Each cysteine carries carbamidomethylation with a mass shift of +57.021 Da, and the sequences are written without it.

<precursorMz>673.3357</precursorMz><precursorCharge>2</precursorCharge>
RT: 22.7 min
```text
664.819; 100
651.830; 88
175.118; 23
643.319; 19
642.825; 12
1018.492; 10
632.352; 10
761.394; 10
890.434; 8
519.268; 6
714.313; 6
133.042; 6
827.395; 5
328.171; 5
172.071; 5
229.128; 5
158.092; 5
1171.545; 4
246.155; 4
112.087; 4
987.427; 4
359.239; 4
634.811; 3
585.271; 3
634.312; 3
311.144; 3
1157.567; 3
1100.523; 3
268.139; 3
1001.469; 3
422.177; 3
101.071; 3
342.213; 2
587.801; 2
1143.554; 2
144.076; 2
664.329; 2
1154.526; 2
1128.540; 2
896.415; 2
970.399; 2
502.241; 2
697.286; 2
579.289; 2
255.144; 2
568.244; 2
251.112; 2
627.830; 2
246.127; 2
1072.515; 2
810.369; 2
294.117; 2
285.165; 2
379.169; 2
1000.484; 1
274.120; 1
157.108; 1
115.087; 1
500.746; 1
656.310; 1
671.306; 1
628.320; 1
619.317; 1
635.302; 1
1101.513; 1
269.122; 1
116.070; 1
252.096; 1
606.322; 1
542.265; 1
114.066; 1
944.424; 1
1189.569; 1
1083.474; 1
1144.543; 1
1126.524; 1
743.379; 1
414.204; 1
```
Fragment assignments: 101.071 -> Q immonium; 112.087 -> R-17 immonium; 133.042 -> C(cam) immonium; 144.076 -> a1; 157.108 -> y1-18; 158.092 -> y1-17; 172.071 -> b1; 175.118 -> y1; 229.128 -> y2-17; 246.127 -> LC-28 internal; 246.155 -> y2; 274.120 -> LC internal; 285.165 -> RQ internal; 311.144 -> b2-17; 328.171 -> b2; 342.213 -> y3-17; 359.239 -> y3; 414.204 -> b6^2; 500.746 -> y8-18^2; 502.241 -> y4-17; 519.268 -> y4; 568.244 -> b4-17; 579.289 -> y9-17^2; 585.271 -> b4; 587.801 -> y9^2; 632.352 -> y5; 664.329 -> p-18^2; 664.819 -> p-17^2; 697.286 -> b5-17; 714.313 -> b5; 743.379 -> y6-18; 761.394 -> y6; 810.369 -> b6-17; 827.395 -> b6; 890.434 -> y7; 970.399 -> b7-17; 987.427 -> b7; 1000.484 -> y8-18; 1001.469 -> y8-17; 1018.492 -> y8; 1083.474 -> b8-17; 1143.554 -> a9; 1154.526 -> b9-17; 1157.567 -> y9-17; 1171.545 -> b9
First choice: [Carbamyl]-QRQEELCLAR
Reliability: 0.80
Observed mass: 1344.657 Da

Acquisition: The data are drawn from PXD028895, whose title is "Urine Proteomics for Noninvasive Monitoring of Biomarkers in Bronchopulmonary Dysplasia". The sample was prepared from Homo sapiens. Feasibility study of urine proteomics in extremely low gestational age newborns at risk for bronchopulmonary dysplasia, using urine collected within 72 hours of birth. About half of the infants later developed bronchopulmonary dysplasia and half served as controls. Sample conditions: material: urine; time: within 72 hours of birth; extract: MStern Blotting tryptic digest. Digested with trypsin. The spectra come from Q Exactive, and fragmentation was by HCD.